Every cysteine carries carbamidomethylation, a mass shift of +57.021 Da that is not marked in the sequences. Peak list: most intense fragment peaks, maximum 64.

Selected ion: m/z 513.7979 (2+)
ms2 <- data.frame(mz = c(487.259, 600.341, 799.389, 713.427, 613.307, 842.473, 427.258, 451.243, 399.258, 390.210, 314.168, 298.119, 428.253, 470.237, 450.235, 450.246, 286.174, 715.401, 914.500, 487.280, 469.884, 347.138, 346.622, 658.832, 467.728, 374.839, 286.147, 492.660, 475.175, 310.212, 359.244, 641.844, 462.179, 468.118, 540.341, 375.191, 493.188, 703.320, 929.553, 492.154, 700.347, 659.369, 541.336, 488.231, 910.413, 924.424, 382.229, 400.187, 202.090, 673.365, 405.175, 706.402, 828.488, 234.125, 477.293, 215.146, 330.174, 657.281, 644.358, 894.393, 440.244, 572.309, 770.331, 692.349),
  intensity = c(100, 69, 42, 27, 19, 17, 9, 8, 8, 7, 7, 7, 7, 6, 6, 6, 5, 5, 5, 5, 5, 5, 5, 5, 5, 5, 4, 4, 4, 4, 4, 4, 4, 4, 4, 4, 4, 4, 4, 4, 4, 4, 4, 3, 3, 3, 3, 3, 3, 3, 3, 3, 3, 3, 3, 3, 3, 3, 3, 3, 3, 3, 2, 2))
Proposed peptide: LAELIPSGAR
Probability correct: 50%
Next best: IAELIPSGAR - 50%
Ions assigned, assuming the first: 286.147 -> y3-NH3, 286.174 -> a3, 314.168 -> b3, 390.210 -> y4, 399.258 -> a4, 427.258 -> b4, 470.237 -> y5-NH3, 487.259 -> y5, 540.341 -> b5, 600.341 -> y6, 706.402 -> b7-H2O, 713.427 -> y7, 842.473 -> y8

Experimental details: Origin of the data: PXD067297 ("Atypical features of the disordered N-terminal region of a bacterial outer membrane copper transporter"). Source species: Caulobacter vibrioides NA1000. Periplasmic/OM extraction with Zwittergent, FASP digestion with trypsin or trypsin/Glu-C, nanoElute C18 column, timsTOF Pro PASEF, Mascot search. Sample conditions: strain: NA1000; medium: PYE. Digestion of the proteins employed trypsin. The data come from timsTOF Pro.